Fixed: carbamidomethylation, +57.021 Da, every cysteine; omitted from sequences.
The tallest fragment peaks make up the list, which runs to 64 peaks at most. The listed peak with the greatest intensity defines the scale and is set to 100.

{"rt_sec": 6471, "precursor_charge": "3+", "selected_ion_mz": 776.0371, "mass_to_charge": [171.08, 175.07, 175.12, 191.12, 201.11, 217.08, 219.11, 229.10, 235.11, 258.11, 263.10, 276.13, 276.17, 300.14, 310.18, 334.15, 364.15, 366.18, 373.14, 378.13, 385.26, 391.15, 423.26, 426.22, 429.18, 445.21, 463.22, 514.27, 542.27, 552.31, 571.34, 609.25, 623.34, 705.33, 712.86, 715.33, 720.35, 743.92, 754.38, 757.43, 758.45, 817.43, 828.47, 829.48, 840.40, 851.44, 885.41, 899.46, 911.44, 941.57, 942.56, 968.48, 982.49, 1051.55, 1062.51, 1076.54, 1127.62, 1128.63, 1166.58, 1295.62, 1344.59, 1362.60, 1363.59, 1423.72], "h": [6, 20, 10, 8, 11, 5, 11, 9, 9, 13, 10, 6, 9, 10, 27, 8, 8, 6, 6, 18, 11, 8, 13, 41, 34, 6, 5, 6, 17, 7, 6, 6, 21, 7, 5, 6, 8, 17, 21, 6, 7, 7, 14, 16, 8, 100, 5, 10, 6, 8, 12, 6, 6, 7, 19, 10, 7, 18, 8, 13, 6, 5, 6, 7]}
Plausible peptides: {"SSTDFAFFKEDSLPMAEIYK": "high"}
PTMs: none
Mass error: +0.8 ppm
Share of listed intensity explained: 61%
Observed mass: 2325.089 Da
Order not fixed by the main ion series: T3-D4, F5-A6, Y19-K20
Peak annotations: [(851.44, "y7"), (426.22, "y7^2+"), (429.18, "int PMAE"), (310.18, "y2"), (754.38, "y6"), (623.34, "y5"), (175.07, "b2"), (542.27, "int PMAEI"), (258.11, "b3-18"), (1295.62, "y11"), (423.26, "y3"), (219.11, "int FA"), (300.14, "int PMA"), (263.10, "int DF"), (276.17, "int FK"), (235.11, "int DF-28"), (191.12, "int FA-28"), (364.15, "int TDF"), (1166.58, "y10"), (391.15, "b4"), (552.31, "y4"), (1423.72, "y12"), (705.33, "int PMAEIY"), (1051.55, "y9"), (366.18, "int FAF"), (373.14, "b4-18"), (1344.59, "b12-18"), (968.48, "y16^2+"), (609.25, "b6"), (1362.60, "b12"), (217.08, "int TD")]

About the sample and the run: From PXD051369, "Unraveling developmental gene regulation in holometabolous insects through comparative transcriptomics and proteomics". The biological material was derived from Bombyx mori. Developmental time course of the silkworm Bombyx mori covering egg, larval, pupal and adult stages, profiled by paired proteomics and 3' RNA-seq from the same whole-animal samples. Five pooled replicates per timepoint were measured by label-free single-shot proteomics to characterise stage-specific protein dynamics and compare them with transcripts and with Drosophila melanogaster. Conditions of this sample: material: whole animal; time: pupa, day 3 post-pupation; stage: pupa. Protein cleavage by trypsin. Fragmentation by HCD; spectra measured on Orbitrap Exploris 480.